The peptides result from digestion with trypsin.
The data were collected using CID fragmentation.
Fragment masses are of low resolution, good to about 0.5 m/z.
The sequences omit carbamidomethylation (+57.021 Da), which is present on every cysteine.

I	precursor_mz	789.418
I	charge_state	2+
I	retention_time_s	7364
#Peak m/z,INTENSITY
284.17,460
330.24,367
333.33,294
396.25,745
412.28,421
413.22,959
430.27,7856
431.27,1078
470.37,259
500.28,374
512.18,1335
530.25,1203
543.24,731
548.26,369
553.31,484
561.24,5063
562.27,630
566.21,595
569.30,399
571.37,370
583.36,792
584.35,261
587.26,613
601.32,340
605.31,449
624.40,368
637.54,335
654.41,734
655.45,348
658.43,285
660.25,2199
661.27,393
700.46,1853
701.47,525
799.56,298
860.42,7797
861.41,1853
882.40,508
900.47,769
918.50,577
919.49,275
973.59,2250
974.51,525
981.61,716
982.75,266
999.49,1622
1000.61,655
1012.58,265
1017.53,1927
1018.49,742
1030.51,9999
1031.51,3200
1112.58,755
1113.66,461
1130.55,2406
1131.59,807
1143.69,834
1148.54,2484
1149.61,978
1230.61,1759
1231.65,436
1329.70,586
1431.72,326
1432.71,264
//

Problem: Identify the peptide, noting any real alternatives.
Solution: FTVSLGIAEVMPGEK (99%)

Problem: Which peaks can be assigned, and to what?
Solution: 1030.51 (y10) | 430.27 (y4) | 860.42 (y8) | 561.24 (y5) | 1031.51 (y10 13C) | 1148.54 (b11) | 1130.55 (b11-18) | 973.59 (y9) | 660.25 (y6) | 1017.53 (b10) | 700.46 (b7-18) | 861.41 (y8 13C) | 1230.61 (y12) | 999.49 (b10-18) | 530.25 (b5-18) | 431.27 (y4 13C) | 1149.61 (b11 13C) | 413.22 (y4-17) | 1143.69 (y11) | 1131.59 (b11-18 13C) | 900.47 (b9-18) | 1018.49 (b10 13C) | 543.24 (y5-18) | 1000.61 (b10-18 13C) | 562.27 (y5 13C) | 587.26 (b6-18) | 1329.70 (y13) | 918.50 (b9) | 701.47 (b7-18 13C) | 974.51 (y9 13C) | 605.31 (b6) | 1231.65 (y12 13C) | 412.28 (y4-18) | 661.27 (y6 13C) | 548.26 (b5) | 330.24 (b3-18) | 1431.72 (b14) | 919.49 (b9 13C) | 1012.58 (y10-18) | 1432.71 (b14 13C)

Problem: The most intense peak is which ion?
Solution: m/z 1030.51, ion y10, the last 10 residues (GIAEVMPGEK), charge 1+.